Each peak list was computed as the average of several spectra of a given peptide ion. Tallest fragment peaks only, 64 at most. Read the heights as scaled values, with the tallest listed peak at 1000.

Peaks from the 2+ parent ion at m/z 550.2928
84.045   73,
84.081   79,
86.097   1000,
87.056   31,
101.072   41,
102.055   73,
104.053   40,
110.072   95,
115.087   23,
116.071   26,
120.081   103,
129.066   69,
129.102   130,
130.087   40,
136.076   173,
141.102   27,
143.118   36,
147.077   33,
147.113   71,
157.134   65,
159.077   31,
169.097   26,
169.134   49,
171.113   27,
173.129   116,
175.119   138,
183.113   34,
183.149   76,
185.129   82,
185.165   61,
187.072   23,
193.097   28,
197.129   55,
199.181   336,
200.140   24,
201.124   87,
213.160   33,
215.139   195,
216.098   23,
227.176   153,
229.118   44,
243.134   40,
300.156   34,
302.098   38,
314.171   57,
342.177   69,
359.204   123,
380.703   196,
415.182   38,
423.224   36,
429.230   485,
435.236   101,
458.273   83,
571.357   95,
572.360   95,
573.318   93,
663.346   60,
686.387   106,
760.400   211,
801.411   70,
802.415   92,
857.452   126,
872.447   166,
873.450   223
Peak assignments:
86.097	immonium L/I
429.230	y7^2
760.400	y6
380.703	y6^2
215.139	a2
136.076	immonium Y
175.119	y1
857.452	y7
435.236	y3
201.124	int(LD-28)
102.055	a1
84.045	immonium E-18
663.346	y5
229.118	int(LD)
243.134	b2
423.224	int(PPLD)
Peptide: EIPPLDYPR
How sure: very high
Molecular formula: C51H78N12O15
Theoretical neutral mass: 1098.5710 Da
Intensity explained: 47%
From protein: tRNA-dihydrouridine(20/20a) synthase (dusA, P32695)
Position in protein: 202-210
Taxon: Escherichia coli
Stretches of unproven order: E1-I2, L5-D6, Y7-P8

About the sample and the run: Organism of origin: Escherichia coli. Fragmentation method: HCD.